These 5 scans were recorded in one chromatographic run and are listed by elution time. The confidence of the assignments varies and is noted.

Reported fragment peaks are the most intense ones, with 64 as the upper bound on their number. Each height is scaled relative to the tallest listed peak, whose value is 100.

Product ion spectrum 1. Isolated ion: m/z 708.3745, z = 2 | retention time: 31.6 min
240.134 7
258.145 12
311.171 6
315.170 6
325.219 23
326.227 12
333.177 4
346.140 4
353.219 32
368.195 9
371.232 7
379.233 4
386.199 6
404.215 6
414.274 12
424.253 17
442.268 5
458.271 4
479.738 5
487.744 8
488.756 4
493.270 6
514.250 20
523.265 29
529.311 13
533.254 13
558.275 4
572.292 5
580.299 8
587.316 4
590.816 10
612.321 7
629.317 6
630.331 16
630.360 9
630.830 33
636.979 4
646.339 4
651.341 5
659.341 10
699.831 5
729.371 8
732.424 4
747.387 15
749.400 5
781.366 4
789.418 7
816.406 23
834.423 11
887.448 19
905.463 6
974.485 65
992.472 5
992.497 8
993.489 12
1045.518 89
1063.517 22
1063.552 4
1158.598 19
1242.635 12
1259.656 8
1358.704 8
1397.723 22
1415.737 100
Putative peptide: no peptide assigned

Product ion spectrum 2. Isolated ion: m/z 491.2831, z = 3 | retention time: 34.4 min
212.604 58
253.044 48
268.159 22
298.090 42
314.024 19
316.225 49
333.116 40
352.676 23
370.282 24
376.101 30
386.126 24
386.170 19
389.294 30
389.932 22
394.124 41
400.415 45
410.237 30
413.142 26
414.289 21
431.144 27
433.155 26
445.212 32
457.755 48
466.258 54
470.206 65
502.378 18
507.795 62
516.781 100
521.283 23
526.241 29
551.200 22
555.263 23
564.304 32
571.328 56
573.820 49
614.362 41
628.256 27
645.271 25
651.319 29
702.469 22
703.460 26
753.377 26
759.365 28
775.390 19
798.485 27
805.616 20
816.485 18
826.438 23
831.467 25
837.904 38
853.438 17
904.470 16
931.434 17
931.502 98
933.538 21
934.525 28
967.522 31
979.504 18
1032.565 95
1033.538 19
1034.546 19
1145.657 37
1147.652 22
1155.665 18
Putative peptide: GGLVLTN[+0.9840]DEAIIKK
Match probability: 55%
Could also be: another sequence or form (45%)
Annotation: y9^2 at 516.781, y8 at 931.502, y9 at 1032.565, y8^2 at 466.258, y10 at 1145.657, internal N[+0.9840]DEA at 431.144, y7-H2O at 798.485, b8-H2O at 753.377, y3-H2O at 370.282, y7 at 816.485

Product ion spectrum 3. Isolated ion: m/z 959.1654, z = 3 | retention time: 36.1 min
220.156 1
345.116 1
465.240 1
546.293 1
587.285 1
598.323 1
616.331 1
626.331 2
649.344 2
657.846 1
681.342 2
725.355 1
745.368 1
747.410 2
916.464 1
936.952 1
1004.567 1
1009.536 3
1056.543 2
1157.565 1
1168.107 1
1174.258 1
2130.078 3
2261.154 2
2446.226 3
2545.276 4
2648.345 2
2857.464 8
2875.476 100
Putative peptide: KVTTN[+0.9840]AEIAQVGTISANGDKEVGEMIAK
Match probability: 80%
Could also be: another sequence or form (20%)
Annotation: prec at 2875.476, b25 at 2545.276, y24 at 2446.226, b21-NH3^2 at 1056.543, y26 at 2648.345, y7 at 747.410, b13-NH3^2 at 649.344, y13^2 at 681.342, b7 at 745.368, y23-NH3^2 at 1157.565, b6-H2O at 598.323, b6 at 616.331, y27^3 at 916.464, b13^2 at 657.846

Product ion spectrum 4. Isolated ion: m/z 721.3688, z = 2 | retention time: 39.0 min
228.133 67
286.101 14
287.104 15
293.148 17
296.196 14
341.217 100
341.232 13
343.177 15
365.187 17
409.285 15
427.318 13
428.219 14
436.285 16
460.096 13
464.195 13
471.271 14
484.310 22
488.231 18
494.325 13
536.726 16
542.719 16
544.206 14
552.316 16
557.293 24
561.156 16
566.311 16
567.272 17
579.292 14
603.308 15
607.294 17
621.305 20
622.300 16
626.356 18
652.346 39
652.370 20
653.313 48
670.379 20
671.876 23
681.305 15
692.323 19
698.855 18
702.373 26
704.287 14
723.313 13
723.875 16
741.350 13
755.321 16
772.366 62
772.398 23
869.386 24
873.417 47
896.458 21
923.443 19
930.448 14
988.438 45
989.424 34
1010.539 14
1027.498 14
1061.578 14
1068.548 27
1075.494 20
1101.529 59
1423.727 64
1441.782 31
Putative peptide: LNIIDTPGHVDFT
Match probability: 85%
Could also be: another sequence or form (15%)
Elemental formula: C65H100N16O21
Calculated monoisotopic mass: 1440.7249 Da
Share of listed intensity explained: 30%
Order not shown by the fragments: L1-N2, P7-T13
Annotation: b3 at 341.217, b2 at 228.133, y7 at 772.366, y10 at 1101.529, y8 at 873.417, y9 at 988.438, b6 at 670.379, b6-H2O at 652.370, b4-H2O at 436.285, b11-H2O^2 at 579.292

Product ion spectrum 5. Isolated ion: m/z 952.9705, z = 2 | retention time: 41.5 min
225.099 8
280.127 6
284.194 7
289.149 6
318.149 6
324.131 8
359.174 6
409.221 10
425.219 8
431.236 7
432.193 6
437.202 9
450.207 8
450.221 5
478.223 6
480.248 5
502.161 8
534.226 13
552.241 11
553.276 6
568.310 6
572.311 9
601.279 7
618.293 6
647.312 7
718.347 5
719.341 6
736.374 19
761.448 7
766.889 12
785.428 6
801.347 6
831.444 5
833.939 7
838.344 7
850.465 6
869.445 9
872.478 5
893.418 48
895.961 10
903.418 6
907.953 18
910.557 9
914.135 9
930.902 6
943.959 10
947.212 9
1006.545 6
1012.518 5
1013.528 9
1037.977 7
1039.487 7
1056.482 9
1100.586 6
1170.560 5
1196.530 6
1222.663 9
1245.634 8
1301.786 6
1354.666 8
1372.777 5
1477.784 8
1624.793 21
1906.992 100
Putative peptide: N[+0.9840]HAIDLALYPLGSC[+57.0215]TMK
Match probability: 70%
Could also be: another sequence or form (30%)
Annotation: y8 at 893.418, b7 at 736.374, b5-H2O at 534.226, b5 at 552.241, prec-H2O^2 at 943.959, b11 at 1222.663, y9 at 1056.482, a2 at 225.099, b8^2 at 425.219, b3 at 324.131, b6-H2O at 647.312, b7-NH3 at 719.341, b9 at 1012.518, b7-H2O at 718.347, b8-H2O at 831.444

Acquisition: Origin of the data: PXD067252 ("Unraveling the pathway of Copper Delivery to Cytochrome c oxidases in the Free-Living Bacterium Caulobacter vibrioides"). The biological material was derived from Caulobacter vibrioides NA1000. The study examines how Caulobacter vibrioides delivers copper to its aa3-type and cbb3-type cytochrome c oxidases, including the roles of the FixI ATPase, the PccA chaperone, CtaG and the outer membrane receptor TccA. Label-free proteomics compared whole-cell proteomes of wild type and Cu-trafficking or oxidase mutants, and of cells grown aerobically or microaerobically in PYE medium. Conditions of this sample: strain: NA1000; material: whole cells. Enzyme: trypsin. Spectrometer: timsTOF Pro.